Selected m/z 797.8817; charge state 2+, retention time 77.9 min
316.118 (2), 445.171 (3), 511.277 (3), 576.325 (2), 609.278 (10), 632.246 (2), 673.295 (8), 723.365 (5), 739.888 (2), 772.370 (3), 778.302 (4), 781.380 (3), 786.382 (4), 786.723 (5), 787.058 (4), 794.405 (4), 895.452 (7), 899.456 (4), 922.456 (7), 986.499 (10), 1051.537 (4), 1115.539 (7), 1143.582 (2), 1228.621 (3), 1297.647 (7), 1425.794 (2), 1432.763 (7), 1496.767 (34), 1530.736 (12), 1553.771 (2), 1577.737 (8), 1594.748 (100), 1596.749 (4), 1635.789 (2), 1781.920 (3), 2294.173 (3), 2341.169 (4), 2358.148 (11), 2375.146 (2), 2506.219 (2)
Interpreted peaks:
y5 673.295
y6 786.382
y7 899.456
b8 922.456
y8 986.499
y9-CH4SO 1051.537
y9 1115.539
y10 1228.621
y11-H3PO4 1297.647
p 1594.748
Sequences that fit:
* AKS(ph)LESLIYM(ox)STR - 98%
PTMs: phosphorylation on S3 and oxidation on M10 | Elemental formula: C65H112N17O25PS | Theoretical neutral mass: 1593.7474 Da | Precursor mass error: +0.9 ppm | Share of listed intensity explained: 49% | Cleavages seen: 6 of 12 | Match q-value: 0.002 | Protein match: Sciellin (SCEL, O95171) | Position in protein: 287-299 | Organism: Homo sapiens | Residues the ladder does not order: A1-S3, Y9-R13

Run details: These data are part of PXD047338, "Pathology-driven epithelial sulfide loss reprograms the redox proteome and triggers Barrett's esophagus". The biological source of the sample is Homo sapiens. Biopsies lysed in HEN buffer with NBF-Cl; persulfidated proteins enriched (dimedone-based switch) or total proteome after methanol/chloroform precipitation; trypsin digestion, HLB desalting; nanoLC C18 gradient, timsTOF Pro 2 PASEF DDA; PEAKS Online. The sample: material: esophageal biopsy. The peptides come from proteins digested with trypsin. Note that the instrument was timsTOF Pro 2.